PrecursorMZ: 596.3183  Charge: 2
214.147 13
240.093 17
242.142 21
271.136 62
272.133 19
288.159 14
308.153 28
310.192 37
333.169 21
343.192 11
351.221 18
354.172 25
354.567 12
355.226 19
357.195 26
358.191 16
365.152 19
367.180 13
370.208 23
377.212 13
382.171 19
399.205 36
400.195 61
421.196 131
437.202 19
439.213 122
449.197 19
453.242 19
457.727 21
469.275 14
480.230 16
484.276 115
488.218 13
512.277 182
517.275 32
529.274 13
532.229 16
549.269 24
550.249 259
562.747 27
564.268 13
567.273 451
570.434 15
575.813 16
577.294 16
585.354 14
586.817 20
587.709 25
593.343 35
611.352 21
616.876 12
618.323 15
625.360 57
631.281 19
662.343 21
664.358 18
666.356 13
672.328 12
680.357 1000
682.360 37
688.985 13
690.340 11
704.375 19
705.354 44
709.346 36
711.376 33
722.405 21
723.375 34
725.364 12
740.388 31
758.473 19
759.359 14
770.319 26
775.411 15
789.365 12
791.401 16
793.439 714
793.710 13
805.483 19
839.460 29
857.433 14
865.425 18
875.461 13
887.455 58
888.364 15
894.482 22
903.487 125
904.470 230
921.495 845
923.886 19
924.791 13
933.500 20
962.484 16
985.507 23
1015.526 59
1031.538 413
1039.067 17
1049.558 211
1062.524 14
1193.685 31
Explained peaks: b2 = 271.136, internal-QQI = 370.208, b3-NH3 = 382.171, y3 = 439.213, internal-ILQE = 484.276, b4 = 512.277, y4-H2O = 549.269, y4-NH3 = 550.249, y4 = 567.273, b5 = 625.360, y5-H2O = 662.343, y5 = 680.357, y6 = 793.439, b7-NH3 = 865.425, y7-H2O = 903.487, y7-NH3 = 904.470, y7 = 921.495, y8-H2O = 1031.538, y8 = 1049.558
Rank 1: (carb)-VQQILQEYK (90%)
PTMs: carbamylation on the N-terminus; Chemical formula: C53H86N14O17; Precursor mass error: -6.3 ppm; Bond coverage: 6 of 8; Stretches of unproven order: E7-K9

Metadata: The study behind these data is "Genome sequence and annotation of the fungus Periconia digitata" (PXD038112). Sample species: Periconia digitata. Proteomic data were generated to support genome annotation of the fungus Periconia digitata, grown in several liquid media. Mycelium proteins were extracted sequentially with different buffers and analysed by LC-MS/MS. Sample details: strain: Y3 (CNCM I-4278); material: mycelium. The proteins had been digested by trypsin. The mass spectrometer used for acquisition was timsTOF Pro.